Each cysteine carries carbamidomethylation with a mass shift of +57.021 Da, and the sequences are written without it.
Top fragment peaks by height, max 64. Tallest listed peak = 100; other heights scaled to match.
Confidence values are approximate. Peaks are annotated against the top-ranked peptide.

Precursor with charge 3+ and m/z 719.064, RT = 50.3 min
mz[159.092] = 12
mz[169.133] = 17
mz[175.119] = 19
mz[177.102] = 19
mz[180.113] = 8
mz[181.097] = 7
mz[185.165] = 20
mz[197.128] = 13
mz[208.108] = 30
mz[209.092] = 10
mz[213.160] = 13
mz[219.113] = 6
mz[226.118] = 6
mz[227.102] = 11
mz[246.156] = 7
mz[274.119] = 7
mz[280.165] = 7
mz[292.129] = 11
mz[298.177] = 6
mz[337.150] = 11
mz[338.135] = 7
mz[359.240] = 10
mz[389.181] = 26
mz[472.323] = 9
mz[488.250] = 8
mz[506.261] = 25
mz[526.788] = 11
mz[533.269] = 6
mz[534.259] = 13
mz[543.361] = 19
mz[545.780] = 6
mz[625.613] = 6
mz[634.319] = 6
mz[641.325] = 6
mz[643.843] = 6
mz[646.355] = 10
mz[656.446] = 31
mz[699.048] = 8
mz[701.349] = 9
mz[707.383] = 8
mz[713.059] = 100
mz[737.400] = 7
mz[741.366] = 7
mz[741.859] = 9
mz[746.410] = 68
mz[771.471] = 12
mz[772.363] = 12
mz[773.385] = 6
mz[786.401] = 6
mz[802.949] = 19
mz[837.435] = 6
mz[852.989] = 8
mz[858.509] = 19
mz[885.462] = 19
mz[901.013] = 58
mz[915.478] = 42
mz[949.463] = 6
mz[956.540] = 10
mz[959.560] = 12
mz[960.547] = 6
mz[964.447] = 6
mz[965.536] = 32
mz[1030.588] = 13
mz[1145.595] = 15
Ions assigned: {"p-H2O+++": 713.059, "y14++": 746.410, "y17++": 901.013, "y18++": 965.536, "y6": 656.446, "b2-H2O": 208.108, "int(VI-CO)": 185.165, "y5": 543.361, "y15++": 802.949, "y8": 858.509, "y1": 175.119, "int(PV-CO)": 169.133, "int(VI)": 213.160, "b5-NH3": 534.259, "int(PV)": 197.128, "y10": 1030.588, "y7": 771.471, "y9": 959.560, "int(PE)": 227.102, "b3-H2O": 337.150, "y3": 359.240, "b6-H2O": 646.355, "b2-NH3": 209.092, "b14-NH3++": 741.859, "y4": 472.323, "b3-NH3": 338.135, "b14-H2O++": 741.366, "y14-H2O++": 737.400, "y2": 246.156, "int(PVKD[Cation:Na]AT)": 634.319, "b5-H2O": 533.269, "b2": 226.118}
Top hit: QPEPVIPVKDATSDLAIIAR and a sodium ion in place of a proton (+21.982 Da), position not fixed by the fragments, 0.90

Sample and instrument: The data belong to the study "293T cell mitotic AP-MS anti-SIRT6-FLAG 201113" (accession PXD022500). Taxon: Homo sapiens. Experimental condition: strain: HEK293T; material: cells; treatment: paclitaxel (mitotic arrest); time: mitosis; medium: DMEM with 10% fetal bovine serum; extract: anti-FLAG immunoprecipitation, in-gel digest. For digestion, trypsin was used. Measured on Q Exactive HF (HCD).